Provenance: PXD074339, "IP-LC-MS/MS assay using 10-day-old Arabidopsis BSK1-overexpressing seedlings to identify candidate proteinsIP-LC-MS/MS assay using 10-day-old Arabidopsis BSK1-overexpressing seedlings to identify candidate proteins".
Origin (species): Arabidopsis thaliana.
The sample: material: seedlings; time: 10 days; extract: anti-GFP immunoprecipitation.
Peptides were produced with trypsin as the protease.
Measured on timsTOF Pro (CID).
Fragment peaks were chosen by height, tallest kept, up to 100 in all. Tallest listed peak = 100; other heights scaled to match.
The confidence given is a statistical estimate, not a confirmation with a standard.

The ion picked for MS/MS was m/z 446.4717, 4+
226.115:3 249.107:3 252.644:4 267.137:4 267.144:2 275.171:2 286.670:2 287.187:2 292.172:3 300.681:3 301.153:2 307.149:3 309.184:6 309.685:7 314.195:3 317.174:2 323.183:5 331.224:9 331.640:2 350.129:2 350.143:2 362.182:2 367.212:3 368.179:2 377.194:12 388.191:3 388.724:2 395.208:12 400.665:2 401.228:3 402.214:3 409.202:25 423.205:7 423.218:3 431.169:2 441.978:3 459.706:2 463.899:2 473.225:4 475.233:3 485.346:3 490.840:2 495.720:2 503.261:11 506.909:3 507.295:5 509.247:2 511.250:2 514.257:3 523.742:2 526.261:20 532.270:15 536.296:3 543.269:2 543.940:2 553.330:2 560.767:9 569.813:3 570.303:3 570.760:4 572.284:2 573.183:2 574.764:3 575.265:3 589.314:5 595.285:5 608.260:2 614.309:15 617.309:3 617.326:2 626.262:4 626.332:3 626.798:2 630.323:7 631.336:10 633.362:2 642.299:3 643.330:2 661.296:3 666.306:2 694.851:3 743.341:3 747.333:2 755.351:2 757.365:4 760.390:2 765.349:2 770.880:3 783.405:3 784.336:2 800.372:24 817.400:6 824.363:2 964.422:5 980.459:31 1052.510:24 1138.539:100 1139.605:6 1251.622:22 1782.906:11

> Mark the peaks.
- y(2) +RR, 331.224
- y(5) +GNE, 631.336
- y(7) +GE, 817.400
- y(7)^2, 409.202
- y(8) +Y, 980.459
- y(9)^2 +A, 526.261
- y(10) +S, 1138.539
- y(11) +I, 1251.622
- y(12)^2 +H, 694.851
- b(3) +HKE, 395.208
- b(4) +H, 532.270
- b(5)^2 +I, 323.183
- b(7)^2 +SA, 402.214
- y(2)-17, 314.195
- y(5)-17, 614.309
- y(7)-17, 800.372
- y(10)-18^2, 560.767
- y(11)-18^2, 617.309
- b(3)-18, 377.194
- b(4)-18, 514.257
- b(8)-17^2, 475.233
- b(9)-18^2, 503.261
- a(3), 367.212
- p-18^4, 441.978

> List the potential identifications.
HKEHISAYGEGNERR [near certain, 99%]

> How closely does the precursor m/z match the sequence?
Theory gives m/z 446.4712; the error is then +1.1 ppm.

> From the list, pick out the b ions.
b3, b4, b5 and b7.

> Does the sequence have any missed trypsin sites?
Yes; the enzyme missed 2, after K2 and R14.